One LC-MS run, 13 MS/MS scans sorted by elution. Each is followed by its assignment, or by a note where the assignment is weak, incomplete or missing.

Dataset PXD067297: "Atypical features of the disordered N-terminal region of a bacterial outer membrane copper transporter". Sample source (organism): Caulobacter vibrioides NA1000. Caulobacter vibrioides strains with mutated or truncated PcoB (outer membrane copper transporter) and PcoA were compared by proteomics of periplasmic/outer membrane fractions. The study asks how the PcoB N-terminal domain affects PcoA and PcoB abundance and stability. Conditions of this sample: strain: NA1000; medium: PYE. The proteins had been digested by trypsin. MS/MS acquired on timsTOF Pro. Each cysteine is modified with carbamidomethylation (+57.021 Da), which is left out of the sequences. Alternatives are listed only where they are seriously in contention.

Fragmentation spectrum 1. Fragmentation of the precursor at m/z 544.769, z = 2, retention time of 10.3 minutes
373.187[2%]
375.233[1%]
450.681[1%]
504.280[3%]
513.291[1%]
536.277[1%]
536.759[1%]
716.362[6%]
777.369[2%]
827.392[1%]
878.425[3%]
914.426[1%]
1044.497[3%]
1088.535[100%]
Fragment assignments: b3 at 373.19, y3 at 375.23, y4 at 504.28, y6 at 716.36, b7 at 827.39, b8 at 914.43, p at 1088.54
Candidates, best first: {"TRDPDEISR": 0.90}
Backbone bonds with an ion: 5 of 8 | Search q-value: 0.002 | Peptide ends: one end was not made by the enzyme

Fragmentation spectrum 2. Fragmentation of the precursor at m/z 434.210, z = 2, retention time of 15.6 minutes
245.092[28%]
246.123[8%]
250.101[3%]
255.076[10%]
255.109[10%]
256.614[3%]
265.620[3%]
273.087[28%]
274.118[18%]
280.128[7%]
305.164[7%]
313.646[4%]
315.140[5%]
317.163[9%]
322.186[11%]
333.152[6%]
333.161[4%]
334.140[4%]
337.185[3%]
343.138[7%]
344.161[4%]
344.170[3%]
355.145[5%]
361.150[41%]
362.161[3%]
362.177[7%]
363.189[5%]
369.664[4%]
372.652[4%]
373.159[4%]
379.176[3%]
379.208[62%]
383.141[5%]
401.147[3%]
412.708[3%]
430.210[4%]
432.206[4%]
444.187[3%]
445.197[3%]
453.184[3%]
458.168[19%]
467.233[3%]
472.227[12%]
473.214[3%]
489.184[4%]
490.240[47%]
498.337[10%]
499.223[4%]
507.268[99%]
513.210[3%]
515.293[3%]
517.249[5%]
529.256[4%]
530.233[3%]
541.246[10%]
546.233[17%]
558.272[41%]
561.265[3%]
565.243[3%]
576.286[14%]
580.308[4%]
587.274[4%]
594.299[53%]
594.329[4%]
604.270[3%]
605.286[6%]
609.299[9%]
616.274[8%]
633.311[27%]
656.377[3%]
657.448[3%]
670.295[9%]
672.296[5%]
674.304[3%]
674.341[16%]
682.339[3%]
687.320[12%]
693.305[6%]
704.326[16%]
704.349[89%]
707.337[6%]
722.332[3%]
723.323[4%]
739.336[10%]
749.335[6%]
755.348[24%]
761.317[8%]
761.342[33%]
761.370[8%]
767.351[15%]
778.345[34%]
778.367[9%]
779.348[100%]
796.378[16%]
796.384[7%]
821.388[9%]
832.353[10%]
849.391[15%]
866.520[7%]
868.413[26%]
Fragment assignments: nothing assigned
Candidates, best first: unassigned

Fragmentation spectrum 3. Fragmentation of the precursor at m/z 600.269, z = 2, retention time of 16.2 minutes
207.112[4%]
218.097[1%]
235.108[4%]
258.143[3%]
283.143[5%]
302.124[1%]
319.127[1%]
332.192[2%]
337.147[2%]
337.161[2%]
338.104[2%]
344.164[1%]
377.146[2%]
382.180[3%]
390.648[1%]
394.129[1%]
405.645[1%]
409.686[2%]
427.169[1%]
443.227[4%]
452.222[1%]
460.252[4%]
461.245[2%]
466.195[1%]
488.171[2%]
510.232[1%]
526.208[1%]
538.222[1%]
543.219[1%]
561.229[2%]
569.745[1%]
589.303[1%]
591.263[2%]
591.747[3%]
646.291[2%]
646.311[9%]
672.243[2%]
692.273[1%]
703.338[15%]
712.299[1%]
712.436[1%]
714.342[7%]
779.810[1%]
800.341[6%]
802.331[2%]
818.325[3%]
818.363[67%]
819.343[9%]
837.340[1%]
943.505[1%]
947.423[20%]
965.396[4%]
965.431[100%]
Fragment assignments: a2 at 207.11, b2 at 235.11, y2-NH3 at 258.14, y3 at 332.19, int FN(deam)GG at 377.15, b3 at 382.18, y8++ at 409.69, y4-NH3 at 443.23, y4 at 460.25, y5 at 589.30, p-H2O++ at 591.26, p-NH3++ at 591.75, y6 at 646.31, y7 at 703.34, y8-H2O at 800.34, y8 at 818.36, y9-H2O at 947.42, y9 at 965.43
Candidates, best first: {"AYFN(deam)GGEQGQK": 0.99}
Backbone bonds with an ion: 7 of 10 | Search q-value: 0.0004

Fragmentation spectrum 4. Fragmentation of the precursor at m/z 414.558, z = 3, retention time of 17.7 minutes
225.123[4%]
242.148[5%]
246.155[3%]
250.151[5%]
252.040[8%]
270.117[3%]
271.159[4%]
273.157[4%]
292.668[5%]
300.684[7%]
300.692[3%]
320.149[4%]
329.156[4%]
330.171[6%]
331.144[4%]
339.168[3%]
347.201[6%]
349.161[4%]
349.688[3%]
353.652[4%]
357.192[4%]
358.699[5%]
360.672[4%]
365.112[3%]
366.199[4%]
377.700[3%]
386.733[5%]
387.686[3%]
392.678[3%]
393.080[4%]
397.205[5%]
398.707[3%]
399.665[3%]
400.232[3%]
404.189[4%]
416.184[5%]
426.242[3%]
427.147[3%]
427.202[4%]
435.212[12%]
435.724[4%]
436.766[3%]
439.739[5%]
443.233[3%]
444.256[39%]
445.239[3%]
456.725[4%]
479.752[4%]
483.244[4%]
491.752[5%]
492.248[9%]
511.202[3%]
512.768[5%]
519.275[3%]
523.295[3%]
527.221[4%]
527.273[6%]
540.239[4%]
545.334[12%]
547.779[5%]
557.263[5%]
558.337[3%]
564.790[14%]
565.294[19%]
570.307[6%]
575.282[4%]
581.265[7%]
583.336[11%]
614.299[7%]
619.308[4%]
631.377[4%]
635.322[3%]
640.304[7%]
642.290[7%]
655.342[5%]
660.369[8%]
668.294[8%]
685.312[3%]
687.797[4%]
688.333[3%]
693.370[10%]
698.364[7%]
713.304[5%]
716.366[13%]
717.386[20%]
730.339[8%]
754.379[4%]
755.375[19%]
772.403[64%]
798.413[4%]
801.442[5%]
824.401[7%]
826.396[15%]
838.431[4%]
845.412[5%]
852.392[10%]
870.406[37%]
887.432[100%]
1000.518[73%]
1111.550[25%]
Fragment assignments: b2-NH3 at 225.12, b2 at 242.15, y2 at 246.16, y5++ at 300.68, int GDR at 329.16, y3-NH3 at 330.17, y3 at 347.20, y6-NH3++ at 349.69, y7-H2O++ at 377.70, y4-H2O at 426.24, y8-H2O++ at 435.21, y4 at 444.26, y9-H2O++ at 491.75, y9-NH3++ at 492.25, b5 at 527.27, y10++ at 564.79, y5-NH3 at 583.34, y6-NH3 at 698.36, y7-NH3 at 755.38, y7 at 772.40, b7 at 798.41, y8-NH3 at 870.41, y8 at 887.43, y9 at 1000.52, y10-NH3 at 1111.55
Candidates, best first: {"LQLN(deam)GDRPTAR": 0.99}
Backbone bonds with an ion: 9 of 10 | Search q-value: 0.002

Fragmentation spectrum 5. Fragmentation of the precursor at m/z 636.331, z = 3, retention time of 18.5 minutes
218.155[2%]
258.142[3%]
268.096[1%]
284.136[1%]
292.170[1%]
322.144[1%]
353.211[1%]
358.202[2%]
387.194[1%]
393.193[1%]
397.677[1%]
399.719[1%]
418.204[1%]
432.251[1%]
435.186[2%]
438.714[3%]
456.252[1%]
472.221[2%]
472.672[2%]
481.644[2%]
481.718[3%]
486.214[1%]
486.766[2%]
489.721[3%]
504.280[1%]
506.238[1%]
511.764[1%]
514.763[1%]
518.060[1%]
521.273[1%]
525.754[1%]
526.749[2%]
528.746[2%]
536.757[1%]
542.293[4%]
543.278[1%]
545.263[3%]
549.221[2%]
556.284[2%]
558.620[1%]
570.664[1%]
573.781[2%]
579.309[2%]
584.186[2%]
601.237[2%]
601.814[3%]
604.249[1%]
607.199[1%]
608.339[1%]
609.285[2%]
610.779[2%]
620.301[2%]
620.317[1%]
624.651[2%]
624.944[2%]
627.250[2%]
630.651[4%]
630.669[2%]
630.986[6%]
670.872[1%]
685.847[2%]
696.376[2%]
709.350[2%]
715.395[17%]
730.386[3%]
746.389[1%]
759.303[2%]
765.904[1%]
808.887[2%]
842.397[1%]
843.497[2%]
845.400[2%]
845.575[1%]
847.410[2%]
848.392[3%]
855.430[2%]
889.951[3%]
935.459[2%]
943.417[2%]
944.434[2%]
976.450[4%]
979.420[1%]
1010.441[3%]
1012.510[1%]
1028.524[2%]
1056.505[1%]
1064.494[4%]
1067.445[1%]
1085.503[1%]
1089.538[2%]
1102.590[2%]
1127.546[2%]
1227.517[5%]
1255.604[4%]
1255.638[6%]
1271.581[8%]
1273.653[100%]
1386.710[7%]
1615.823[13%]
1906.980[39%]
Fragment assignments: b2 at 292.17, y7++ at 358.20, y9++ at 486.77, b5 at 521.27, y10-H2O++ at 542.29, p-NH3+++ at 630.65, p-NH3+++ 13C at 630.99, y7 at 715.40, y8 at 843.50, y17++ at 889.95, b9 at 935.46, b10 at 1064.49, y13 at 1386.71, y16 at 1615.82, p at 1906.98
Candidates, best first: {"KYSAAN(deam)GIEEKPISAEAK": 0.30}

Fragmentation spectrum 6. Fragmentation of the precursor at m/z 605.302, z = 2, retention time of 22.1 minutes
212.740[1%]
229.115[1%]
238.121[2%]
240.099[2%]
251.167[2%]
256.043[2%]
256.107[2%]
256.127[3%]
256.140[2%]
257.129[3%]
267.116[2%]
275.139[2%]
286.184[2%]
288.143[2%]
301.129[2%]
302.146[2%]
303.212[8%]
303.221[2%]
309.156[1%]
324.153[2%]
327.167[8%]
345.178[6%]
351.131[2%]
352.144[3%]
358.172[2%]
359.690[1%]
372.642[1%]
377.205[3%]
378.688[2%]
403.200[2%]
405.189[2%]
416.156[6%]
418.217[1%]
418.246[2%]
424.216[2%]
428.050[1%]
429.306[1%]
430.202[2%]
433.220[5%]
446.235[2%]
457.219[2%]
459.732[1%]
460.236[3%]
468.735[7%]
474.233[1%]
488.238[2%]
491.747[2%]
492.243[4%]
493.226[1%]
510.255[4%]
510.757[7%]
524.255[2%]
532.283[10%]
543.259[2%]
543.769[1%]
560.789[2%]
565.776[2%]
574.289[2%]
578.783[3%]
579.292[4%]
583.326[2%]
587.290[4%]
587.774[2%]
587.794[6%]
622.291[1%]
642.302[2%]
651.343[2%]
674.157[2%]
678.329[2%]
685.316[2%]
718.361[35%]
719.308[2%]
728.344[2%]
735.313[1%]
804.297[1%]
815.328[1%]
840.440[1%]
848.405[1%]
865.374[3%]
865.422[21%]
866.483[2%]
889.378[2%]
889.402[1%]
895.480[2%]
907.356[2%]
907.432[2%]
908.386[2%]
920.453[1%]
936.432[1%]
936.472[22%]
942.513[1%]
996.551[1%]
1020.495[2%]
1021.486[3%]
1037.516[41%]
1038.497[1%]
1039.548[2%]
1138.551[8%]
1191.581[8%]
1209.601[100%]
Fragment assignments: b3-H2O at 256.13, y2-NH3 at 286.18, int WN at 301.13, y2 at 303.21, b4-H2O at 327.17, b4 at 345.18, int NDK at 358.17, y5++ at 359.69, int AFW at 405.19, int WND at 416.16, y3 at 418.25, y6-H2O++ at 424.22, y6++ at 433.22, y7-H2O++ at 459.73, y7++ at 468.74, b5-H2O at 474.23, b5 at 492.24, y8-H2O++ at 510.26, y8-NH3++ at 510.76, y4 at 532.28, y9-H2O++ at 560.79, b6 at 678.33, y5 at 718.36, y6-NH3 at 848.41, y6 at 865.42, b8-H2O at 889.38, y7 at 936.47, y8-NH3 at 1020.50, y8 at 1037.52, y9 at 1138.55, p at 1209.60
Candidates, best first: {"ATTAFWNDKR": 0.99}
Backbone bonds with an ion: 8 of 9 | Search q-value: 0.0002 | Peptide ends: one end was not made by the enzyme

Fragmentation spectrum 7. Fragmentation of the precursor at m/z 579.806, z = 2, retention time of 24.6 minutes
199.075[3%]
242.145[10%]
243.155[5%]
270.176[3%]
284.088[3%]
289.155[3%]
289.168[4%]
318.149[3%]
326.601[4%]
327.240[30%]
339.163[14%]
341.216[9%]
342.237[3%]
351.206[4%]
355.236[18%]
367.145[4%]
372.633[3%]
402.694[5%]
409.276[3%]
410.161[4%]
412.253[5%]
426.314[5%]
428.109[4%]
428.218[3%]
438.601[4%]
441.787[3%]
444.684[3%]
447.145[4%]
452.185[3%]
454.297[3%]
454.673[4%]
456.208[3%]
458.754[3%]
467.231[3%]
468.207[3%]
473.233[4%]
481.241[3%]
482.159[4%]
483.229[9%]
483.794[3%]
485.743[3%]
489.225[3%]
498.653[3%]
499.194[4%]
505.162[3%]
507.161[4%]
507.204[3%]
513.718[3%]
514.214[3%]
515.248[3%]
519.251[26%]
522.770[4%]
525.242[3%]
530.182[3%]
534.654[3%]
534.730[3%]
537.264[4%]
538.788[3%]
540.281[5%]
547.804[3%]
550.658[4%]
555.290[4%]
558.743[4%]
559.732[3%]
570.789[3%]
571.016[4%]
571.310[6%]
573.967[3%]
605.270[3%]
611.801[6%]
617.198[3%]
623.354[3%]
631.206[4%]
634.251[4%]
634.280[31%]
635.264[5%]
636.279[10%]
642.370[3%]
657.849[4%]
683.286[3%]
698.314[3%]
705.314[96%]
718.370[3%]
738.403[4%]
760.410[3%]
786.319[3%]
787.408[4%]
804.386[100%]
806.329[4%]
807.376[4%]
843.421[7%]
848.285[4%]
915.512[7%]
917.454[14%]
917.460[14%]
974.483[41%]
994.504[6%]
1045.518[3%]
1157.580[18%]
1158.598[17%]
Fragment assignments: b3 at 242.15, a4 at 327.24, int AGIV at 341.22, b4 at 355.24, y8++ at 402.69, b5 at 454.30, y5 at 519.25, y6 at 634.28, y7 at 705.31, y8 at 804.39, y9 at 917.46, y10 at 974.48, y11 at 1045.52
Candidates, best first: {"LAGIVADETGGR": 0.99}
Backbone bonds with an ion: 7 of 11 | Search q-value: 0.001 | Peptide ends: one end was not made by the enzyme

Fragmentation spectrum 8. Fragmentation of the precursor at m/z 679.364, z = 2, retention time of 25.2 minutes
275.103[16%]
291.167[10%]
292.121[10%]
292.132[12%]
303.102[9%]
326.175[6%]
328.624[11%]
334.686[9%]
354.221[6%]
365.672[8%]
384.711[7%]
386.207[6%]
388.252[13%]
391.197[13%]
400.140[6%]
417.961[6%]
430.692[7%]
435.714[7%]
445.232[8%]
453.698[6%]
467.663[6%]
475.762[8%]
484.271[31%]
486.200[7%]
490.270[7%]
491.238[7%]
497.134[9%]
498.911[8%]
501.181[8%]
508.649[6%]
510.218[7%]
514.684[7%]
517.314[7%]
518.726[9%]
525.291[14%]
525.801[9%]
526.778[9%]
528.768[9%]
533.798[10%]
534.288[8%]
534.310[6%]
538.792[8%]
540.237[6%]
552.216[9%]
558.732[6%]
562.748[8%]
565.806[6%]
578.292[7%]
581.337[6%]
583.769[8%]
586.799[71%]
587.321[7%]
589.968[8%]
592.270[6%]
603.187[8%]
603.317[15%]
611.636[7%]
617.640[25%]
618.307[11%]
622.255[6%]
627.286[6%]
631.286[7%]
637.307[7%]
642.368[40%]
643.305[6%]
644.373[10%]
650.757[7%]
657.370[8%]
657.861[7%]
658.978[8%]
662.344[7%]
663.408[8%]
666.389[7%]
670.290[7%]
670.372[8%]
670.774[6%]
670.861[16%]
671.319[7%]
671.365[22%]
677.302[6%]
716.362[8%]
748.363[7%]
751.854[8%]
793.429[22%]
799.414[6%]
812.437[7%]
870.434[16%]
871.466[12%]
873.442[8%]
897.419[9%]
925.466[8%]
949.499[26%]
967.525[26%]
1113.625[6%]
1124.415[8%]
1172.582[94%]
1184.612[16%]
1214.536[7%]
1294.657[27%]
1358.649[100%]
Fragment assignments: nothing assigned
Candidates, best first: unknown

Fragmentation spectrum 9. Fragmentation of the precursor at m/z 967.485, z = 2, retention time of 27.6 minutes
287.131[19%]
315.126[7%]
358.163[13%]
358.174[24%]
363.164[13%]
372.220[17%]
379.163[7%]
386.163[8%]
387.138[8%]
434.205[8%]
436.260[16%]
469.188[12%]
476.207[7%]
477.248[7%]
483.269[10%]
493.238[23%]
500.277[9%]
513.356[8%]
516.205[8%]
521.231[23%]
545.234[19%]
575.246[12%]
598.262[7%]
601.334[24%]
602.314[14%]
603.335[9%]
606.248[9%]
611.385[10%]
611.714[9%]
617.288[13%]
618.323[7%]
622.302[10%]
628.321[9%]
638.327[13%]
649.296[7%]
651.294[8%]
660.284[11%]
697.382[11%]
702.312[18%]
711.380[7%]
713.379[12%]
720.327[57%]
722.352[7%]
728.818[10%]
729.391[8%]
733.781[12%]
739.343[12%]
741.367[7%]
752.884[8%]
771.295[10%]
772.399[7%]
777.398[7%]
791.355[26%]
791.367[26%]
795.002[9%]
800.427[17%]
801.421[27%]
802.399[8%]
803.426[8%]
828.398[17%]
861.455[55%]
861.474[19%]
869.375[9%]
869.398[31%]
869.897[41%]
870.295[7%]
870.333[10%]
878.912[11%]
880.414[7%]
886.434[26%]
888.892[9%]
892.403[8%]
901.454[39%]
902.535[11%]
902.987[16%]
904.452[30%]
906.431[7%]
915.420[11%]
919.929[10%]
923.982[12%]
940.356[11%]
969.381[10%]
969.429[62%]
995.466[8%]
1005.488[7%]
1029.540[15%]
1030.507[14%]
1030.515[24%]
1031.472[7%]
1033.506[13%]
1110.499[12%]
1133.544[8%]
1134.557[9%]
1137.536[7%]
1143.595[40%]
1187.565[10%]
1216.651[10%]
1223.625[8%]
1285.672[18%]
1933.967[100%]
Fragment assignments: b3 at 287.13, b4 at 358.17, int QAY at 363.16, y4 at 372.22, int AYQA at 434.21, a5 at 493.24, y5 at 500.28, b5 at 521.23, y6 at 601.33, b6 at 649.30, b7-H2O at 702.31, y7-H2O at 711.38, b7 at 720.33, y7 at 729.39, b8 at 791.37, y8 at 800.43, b9-H2O at 886.43, b9 at 904.45, y10 at 1030.52, b10 at 1033.51, b11 at 1134.56, y11 at 1143.60, b12-H2O at 1187.57, y13 at 1285.67, p at 1933.97
Candidates, best first: {"ASQAYQAALQ(deam)TAQTQGPAK": 0.99}
Backbone bonds with an ion: 13 of 18 | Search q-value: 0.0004

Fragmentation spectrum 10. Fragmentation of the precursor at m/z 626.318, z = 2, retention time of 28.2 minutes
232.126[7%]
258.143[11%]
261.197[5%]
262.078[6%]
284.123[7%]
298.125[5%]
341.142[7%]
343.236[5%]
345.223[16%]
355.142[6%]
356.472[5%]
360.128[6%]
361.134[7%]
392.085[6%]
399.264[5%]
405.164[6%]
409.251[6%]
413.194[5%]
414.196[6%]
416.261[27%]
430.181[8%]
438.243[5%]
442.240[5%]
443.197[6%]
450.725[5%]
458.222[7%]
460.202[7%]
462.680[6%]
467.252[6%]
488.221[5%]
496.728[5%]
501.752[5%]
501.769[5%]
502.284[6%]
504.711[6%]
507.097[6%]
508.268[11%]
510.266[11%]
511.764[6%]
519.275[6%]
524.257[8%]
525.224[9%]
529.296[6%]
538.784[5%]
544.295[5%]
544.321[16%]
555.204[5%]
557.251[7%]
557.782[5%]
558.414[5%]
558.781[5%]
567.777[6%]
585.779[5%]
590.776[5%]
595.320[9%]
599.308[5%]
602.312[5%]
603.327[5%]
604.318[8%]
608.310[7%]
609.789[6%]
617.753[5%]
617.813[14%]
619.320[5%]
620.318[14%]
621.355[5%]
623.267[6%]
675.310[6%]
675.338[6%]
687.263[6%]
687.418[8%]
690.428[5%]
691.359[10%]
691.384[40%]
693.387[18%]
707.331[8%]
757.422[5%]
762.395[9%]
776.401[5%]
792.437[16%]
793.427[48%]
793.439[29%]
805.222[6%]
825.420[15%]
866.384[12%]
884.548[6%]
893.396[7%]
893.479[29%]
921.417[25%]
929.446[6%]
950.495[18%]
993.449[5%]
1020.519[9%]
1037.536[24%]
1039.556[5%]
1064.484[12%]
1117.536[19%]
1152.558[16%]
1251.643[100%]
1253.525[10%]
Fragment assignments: b3-H2O at 284.12, b4-H2O at 341.14, y3 at 345.22, int DSGT at 361.13, y4 at 416.26, y8-H2O++ at 438.24, b5 at 460.20, y10-H2O++ at 510.27, y10++ at 519.28, y5 at 544.32, y11-H2O++ at 567.78, p-NH3++ at 617.81, y6 at 691.38, y7 at 792.44, y8 at 893.48, y9 at 950.50, y10 at 1037.54, y11 at 1152.56
Candidates, best first: {"VDSGTTFQALGR": 0.99}
Backbone bonds with an ion: 9 of 11 | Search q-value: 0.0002 | Peptide ends: one end was not made by the enzyme

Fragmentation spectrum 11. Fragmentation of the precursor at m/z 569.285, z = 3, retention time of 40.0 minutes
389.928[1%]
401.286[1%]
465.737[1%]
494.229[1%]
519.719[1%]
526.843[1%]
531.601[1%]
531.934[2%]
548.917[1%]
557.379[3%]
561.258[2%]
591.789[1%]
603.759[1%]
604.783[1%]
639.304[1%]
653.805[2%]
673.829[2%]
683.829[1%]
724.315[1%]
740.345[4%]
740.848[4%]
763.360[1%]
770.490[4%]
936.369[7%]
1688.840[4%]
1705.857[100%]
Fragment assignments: y3 at 401.29, y5 at 557.38, y13-H2O++ at 673.83, y14++ at 740.35, y14++ 13C at 740.85, y7 at 770.49, b9 at 936.37, p at 1705.86
Candidates, best first: {"LLDQGQAGDNVGVLLR + a calcium ion in place of two protons (+37.947 Da) (site open)": 0.40}

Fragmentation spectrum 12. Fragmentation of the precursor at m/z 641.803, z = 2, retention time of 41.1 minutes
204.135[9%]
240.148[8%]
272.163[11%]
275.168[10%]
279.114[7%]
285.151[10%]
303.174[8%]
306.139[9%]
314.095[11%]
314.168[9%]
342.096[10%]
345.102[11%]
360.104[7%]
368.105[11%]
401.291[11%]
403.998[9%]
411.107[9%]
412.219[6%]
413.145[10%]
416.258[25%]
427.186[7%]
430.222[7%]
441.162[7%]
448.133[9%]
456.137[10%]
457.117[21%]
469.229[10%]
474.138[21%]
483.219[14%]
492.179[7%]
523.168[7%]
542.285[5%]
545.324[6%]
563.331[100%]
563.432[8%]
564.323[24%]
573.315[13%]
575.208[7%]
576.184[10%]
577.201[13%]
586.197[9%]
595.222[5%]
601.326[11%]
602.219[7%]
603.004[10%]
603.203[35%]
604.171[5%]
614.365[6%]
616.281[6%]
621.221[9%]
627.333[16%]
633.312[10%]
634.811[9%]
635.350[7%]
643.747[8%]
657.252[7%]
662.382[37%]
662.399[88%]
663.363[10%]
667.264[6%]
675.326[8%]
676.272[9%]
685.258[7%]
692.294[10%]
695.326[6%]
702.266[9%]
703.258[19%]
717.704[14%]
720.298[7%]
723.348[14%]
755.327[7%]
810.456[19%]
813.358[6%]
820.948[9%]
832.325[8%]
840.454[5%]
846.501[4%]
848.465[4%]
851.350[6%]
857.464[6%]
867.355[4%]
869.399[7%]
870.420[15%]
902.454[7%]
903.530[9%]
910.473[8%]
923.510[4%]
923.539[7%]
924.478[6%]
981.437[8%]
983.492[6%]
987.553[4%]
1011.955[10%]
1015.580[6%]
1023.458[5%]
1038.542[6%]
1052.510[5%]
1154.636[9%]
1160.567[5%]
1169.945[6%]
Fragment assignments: y3 at 303.17, b3-H2O at 342.10, int DDN at 345.10, b3 at 360.10, y4 at 416.26, b4-H2O at 456.14, b4-NH3 at 457.12, b4 at 474.14, y5 at 563.33, b5-H2O at 603.20, b5 at 621.22, y6 at 662.40, a6 at 692.29, b6-H2O at 702.27, b6-NH3 at 703.26, b6 at 720.30, b7 at 867.36, y8 at 923.51, y9 at 1038.54
Candidates, best first: {"EDDNFVFLGAR": 0.99}
Backbone bonds with an ion: 7 of 10 | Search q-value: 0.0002 | Peptide ends: one end was not made by the enzyme

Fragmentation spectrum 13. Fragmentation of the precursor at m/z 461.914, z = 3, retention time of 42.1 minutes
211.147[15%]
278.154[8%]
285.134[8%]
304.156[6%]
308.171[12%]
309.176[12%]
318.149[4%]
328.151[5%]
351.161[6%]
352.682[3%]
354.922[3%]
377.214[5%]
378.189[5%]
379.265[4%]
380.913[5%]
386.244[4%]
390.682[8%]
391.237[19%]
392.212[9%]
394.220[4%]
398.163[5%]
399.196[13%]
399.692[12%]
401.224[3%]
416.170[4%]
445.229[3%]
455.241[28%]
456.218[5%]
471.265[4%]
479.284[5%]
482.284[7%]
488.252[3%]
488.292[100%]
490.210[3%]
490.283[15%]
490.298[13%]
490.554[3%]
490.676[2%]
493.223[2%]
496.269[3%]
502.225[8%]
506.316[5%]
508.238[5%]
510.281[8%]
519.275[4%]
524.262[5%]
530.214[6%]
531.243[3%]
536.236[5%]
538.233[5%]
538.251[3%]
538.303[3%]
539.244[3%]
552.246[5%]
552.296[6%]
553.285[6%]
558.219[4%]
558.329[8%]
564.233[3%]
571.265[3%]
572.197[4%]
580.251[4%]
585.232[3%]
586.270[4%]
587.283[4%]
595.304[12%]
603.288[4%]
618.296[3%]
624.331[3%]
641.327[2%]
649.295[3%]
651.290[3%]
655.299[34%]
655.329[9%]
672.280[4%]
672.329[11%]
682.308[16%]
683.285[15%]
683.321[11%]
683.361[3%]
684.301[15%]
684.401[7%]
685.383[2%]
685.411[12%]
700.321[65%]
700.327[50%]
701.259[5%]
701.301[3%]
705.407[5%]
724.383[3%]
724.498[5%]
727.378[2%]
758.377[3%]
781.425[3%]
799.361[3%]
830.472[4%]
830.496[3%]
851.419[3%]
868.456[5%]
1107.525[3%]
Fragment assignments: y2 at 278.15, b3 at 308.17, b7-NH3++ at 390.68, y3 at 391.24, b7++ at 399.20, b4 at 455.24, y4-NH3 at 471.27, b9-H2O++ at 488.25, y4 at 488.29, int FMNP at 490.21, int HFMN at 530.21, int PVPLM at 538.30, b5 at 586.27, a6 at 672.33, b6-H2O at 682.31, b6-NH3 at 683.29, y6 at 684.40, b6 at 700.32, y7-NH3 at 781.43
Candidates, best first: {"GLHFMNPVPLMK": 0.99}
Backbone bonds with an ion: 8 of 11 | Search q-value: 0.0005 | Peptide ends: one end was not made by the enzyme